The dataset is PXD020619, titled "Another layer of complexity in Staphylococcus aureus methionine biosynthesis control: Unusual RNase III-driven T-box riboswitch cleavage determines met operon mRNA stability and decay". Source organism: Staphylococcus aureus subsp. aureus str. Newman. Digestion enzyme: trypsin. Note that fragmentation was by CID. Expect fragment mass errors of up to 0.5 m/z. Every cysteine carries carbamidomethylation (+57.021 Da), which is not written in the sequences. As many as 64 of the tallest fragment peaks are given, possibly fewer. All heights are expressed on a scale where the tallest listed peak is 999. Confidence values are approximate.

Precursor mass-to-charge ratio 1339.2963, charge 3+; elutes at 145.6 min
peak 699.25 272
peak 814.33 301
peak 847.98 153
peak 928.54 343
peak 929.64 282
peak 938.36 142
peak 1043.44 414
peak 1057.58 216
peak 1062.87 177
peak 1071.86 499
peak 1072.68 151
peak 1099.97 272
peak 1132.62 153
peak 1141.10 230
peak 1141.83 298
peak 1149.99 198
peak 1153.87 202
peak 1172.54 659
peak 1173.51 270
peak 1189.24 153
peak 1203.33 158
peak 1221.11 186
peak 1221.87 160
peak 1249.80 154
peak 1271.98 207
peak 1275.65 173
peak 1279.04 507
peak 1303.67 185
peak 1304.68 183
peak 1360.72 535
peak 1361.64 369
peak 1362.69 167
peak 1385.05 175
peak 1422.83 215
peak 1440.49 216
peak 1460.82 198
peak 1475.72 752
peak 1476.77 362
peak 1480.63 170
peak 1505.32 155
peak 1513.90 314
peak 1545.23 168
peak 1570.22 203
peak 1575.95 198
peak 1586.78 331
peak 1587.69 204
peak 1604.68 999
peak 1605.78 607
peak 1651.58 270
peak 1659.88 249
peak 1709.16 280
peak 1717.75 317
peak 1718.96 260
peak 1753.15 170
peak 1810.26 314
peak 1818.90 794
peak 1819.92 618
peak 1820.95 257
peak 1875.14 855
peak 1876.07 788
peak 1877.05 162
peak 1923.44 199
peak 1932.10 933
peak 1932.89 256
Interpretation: TAAEQVDYLEQLVDK[Label:13C(6)15N(2)]YPIITIEDGMDENDWDGWK[Label:13C(6)15N(2)]
Posterior probability: 0.99
Other possibilities: nothing close
Modifications: a heavy SILAC label on K15 and a heavy SILAC label on K34
Chemical formula: C166[13C]12H263N37[15N]4O62S
Calculated mass: 4014.8692 Da
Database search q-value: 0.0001
Source protein: Enolase (eno, A6QF85)
Taxon: Staphylococcus aureus
Precursor neutral mass: 4014.867 Da
Labelled peaks: 699.25 [y5], 814.33 [y6], 928.54 [y7], 938.36 [b16²⁺], 1043.44 [b18²⁺], 1057.58 [y8], 1071.86 [y18²⁺], 1099.97 [b19²⁺], 1172.54 [y9], 1173.51 [y9 iso1], 1221.11 [y20²⁺], 1279.04 [y21²⁺], 1303.67 [y10], 1304.68 [y10 iso1], 1360.72 [y11], 1361.64 [y11 iso1], 1385.05 [y23²⁺], 1422.83 [b25²⁺], 1460.82 [b13], 1475.72 [y12], 1476.77 [y12 iso1], 1480.63 [b26²⁺], 1545.23 [b27²⁺], 1570.22 [y26²⁺], 1575.95 [b14], 1604.68 [y13], 1605.78 [y13 iso1], 1651.58 [y27²⁺], 1709.16 [y28²⁺], 1717.75 [y14], 1810.26 [b31²⁺], 1818.90 [y15], 1819.92 [y15 iso1], 1875.14 [b16], 1876.07 [b16 iso1]